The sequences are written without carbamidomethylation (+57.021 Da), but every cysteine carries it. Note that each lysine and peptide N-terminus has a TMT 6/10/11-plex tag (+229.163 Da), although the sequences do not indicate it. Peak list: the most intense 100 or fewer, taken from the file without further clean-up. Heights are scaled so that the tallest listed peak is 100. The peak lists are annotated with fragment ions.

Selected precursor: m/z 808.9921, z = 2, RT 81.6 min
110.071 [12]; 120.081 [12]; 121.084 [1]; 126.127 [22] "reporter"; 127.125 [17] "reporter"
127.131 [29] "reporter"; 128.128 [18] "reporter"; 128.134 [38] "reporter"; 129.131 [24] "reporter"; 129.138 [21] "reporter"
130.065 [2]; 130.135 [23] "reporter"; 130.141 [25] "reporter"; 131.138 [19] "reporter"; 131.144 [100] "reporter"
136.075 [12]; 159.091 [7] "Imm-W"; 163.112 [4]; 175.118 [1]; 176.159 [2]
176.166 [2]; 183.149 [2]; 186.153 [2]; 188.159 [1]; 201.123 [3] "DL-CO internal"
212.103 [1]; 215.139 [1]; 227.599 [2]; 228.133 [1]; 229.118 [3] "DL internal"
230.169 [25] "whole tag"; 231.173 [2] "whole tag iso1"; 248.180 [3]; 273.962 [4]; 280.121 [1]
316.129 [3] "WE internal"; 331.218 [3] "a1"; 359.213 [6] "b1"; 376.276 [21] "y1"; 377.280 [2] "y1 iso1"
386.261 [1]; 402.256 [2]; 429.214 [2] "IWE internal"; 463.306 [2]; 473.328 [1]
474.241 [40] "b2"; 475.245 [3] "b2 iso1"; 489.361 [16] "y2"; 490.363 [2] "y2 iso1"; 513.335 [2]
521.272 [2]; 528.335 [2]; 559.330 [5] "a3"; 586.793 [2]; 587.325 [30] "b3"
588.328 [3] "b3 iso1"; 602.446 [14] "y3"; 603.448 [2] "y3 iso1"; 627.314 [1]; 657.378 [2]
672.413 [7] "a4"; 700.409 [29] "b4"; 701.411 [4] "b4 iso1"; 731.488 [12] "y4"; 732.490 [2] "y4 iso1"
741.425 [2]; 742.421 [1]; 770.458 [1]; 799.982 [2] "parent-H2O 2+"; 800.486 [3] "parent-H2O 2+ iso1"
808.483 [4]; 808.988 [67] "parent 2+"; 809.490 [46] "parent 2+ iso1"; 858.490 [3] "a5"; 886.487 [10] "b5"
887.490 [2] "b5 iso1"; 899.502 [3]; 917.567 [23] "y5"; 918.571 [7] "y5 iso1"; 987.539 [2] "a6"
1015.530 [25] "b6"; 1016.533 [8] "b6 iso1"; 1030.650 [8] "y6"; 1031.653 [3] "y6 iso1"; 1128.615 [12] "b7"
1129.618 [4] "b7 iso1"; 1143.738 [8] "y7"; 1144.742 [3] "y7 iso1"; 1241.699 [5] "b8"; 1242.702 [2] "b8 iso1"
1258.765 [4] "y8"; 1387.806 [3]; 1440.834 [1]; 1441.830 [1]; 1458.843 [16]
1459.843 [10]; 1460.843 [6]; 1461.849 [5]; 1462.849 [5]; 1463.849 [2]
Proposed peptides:
- EDLIWEILK	90%
Modified residues: only the fixed ones | Elemental formula: C71[13C]8H127N13[15N]2O20 | Share of listed intensity explained: 85% | Bonds covered: 8 of 8 | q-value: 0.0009 | Observed mass: 1615.970 Da

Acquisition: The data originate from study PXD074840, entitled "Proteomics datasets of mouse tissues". The sample was obtained from Mus musculus. Conditions of this sample: strain: C57BL/6N; sex: male and female mixed in TMT set. The proteins had been digested by trypsin. Mass spectrometer Orbitrap Exploris 240, fragmentation HCD.